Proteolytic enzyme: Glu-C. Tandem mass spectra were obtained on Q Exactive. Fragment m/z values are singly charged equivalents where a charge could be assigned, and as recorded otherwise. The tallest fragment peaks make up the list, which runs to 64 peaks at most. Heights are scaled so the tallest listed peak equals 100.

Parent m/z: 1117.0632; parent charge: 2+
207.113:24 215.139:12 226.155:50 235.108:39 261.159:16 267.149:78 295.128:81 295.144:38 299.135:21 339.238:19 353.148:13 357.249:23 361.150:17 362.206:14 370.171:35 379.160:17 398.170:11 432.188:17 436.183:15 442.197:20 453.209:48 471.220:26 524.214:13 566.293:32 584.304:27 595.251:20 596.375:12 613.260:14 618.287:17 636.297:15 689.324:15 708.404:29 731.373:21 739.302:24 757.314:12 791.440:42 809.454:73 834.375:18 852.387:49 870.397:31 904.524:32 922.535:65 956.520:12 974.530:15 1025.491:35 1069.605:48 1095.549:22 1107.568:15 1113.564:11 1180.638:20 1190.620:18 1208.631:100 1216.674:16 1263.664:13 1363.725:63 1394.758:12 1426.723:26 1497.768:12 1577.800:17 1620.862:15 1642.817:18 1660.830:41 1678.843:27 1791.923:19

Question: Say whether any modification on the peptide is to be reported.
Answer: No, there is none to report.

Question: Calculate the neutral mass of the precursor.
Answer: Take the m/z, subtract 1.00728, multiply what remains by 2, and you get 2232.112 Da.

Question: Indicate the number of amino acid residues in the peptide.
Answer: Number of residues: 21.

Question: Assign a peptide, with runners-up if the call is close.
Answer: YAYGSAGSLPKIPSNATLFFE [confident]

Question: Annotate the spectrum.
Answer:
y2 295.128
y3 442.197
y9 1025.491
y12 1363.725
y15 1620.862
b2 235.108
b3 398.170
b6 613.260
b8 757.314
b9 870.397
b11 1095.549
b12 1208.631
b16 1577.800
b17 1678.843
b18 1791.923
b5-H2O 524.214
b6-H2O 595.251
b8-H2O 739.302
b9-H2O 852.387
b12-H2O 1190.620
b17-H2O 1660.830
a2 207.113
a3 370.171
a12 1180.638
internal TL 215.139
internal PK 226.155
internal LF 261.159
internal FF-CO 267.149
internal FF 295.144
internal PSN 299.135
internal LPK 339.238
internal TLF 362.206
internal AYGS 379.160
internal PSNAT 471.220
internal PSNATL 584.304

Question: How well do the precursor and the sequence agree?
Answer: Theoretical m/z 1117.0624; mass error +0.7 ppm.

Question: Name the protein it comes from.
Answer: Peptidyl-prolyl cis-trans isomerase FKBP5 (FKBP5, Q13451), residues 111 to 131.

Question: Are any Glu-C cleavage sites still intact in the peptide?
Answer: Missed sites: 0.

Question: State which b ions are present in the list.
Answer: b2, b3, b6, b8, b9, b11, b12, b16, b17 and b18.